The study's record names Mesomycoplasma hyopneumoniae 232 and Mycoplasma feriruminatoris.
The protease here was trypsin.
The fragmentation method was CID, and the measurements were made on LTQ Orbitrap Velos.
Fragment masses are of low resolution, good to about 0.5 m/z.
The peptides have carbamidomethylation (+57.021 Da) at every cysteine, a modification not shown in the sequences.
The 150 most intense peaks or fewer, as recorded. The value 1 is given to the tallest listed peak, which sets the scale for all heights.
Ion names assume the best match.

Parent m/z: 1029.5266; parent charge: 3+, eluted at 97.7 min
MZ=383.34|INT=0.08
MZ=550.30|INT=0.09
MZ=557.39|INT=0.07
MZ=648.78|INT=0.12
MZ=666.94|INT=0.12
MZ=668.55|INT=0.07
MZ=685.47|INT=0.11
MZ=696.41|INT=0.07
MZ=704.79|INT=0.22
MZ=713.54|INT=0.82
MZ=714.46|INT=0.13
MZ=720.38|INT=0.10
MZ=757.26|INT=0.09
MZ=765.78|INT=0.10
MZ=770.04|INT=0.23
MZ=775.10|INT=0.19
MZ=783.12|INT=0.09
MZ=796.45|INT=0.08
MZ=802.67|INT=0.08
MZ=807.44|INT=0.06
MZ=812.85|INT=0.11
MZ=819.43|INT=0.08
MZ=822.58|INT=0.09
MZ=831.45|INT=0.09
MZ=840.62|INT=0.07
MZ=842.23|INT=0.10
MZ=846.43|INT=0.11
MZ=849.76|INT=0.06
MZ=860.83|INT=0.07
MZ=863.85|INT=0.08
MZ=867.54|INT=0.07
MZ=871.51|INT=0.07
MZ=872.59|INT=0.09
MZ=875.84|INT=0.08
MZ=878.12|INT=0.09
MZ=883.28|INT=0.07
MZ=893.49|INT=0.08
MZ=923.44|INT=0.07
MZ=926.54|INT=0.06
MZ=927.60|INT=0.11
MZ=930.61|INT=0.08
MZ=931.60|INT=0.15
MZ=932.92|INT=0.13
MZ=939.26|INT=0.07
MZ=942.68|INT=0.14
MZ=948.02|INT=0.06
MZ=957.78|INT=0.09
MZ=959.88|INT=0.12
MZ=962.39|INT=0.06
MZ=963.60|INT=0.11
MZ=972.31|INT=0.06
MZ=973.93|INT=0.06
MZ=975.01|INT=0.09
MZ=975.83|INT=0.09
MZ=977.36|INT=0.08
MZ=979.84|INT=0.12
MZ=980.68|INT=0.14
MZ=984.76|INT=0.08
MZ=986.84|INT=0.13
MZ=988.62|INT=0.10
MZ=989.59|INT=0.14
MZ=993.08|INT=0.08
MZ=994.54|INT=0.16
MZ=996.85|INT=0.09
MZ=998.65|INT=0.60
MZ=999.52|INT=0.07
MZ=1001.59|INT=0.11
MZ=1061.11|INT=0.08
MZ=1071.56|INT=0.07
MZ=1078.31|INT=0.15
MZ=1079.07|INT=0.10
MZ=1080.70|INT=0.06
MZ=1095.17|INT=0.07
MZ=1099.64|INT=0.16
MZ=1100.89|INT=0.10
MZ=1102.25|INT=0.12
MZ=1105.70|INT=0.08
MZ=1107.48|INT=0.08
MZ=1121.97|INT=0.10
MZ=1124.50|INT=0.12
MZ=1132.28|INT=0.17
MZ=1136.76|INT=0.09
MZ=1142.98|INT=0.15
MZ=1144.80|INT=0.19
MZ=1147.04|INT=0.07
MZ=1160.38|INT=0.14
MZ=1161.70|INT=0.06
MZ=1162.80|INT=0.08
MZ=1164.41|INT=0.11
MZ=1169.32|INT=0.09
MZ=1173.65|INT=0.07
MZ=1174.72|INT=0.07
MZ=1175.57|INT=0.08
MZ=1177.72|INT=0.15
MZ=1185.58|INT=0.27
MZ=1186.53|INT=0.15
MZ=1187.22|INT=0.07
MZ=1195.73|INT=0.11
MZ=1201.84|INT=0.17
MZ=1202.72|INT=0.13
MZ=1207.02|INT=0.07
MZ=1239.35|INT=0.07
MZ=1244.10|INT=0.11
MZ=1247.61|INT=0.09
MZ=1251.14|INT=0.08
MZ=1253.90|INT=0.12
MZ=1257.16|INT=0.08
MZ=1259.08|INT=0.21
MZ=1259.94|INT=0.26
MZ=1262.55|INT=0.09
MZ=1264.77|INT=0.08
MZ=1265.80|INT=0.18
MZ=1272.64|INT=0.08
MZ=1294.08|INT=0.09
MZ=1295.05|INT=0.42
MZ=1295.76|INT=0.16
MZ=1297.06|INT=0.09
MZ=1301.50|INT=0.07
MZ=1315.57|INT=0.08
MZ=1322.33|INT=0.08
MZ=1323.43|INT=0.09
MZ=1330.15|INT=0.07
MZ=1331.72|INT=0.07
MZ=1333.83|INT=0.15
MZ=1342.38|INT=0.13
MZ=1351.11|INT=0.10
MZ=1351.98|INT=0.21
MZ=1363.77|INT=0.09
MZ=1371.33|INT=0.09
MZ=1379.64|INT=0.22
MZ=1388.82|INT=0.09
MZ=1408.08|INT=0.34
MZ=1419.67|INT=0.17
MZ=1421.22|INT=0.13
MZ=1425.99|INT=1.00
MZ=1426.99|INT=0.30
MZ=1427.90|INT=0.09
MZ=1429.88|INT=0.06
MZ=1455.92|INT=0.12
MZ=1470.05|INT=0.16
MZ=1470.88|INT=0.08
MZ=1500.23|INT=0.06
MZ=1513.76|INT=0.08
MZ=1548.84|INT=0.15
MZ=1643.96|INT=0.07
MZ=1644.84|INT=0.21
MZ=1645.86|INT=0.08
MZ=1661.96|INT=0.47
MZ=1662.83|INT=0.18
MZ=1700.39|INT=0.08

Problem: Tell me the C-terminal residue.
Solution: The residue is lysine (K).

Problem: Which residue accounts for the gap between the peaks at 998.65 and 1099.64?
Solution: Spacing 100.99 -> threonine (T), residue mass 101.05.

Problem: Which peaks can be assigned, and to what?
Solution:
802.67	y7
998.65	y9 +PV
1099.64	y10 +T
1425.99	y13 +PDN
713.54	y13 2+
770.04	y14 2+ +I
878.12	y16 2+ +SE
959.88	y17 2+ +Y
1080.70	y19 2+ +QN
1144.80	y20 2+ +Q
1201.84	y21 2+ +N
1265.80	y22 2+ +Q
1322.33	y23 2+ +L
1500.23	y26 2+ +EIN
557.39	b5
685.47	b6 +Q
927.60	b8 +NQ
1419.67	b12
1548.84	b13 +E
775.10	b13 2+
1661.96	b14 +I
831.45	b14 2+
994.54	b17 2+ +PDN
1142.98	b20 2+ +TPV
1342.38	b23 2+ +WLV
1195.73	y11-H2O
999.52	y9 iso1
1426.99	y13 iso1
1662.83	b14 iso1

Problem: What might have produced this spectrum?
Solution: SEINLQNQQNYSEIPDNTPVWLVGISK
ID confidence: 0.90
Next best: none close

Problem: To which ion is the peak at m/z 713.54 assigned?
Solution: m/z 713.54: y13 2+, the last 13 residues (PDNTPVWLVGISK), charge 2+.

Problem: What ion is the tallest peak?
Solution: m/z 1425.99 is labelled y13, which refers to the last 13 residues (PDNTPVWLVGISK), charge 1+.

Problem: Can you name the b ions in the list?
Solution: b5, b6, b8, b12, b13, b14, b17, b20 and b23.

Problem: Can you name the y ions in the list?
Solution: y7, y9, y10, y13, y14, y16, y17, y19, y20, y21, y22, y23 and y26.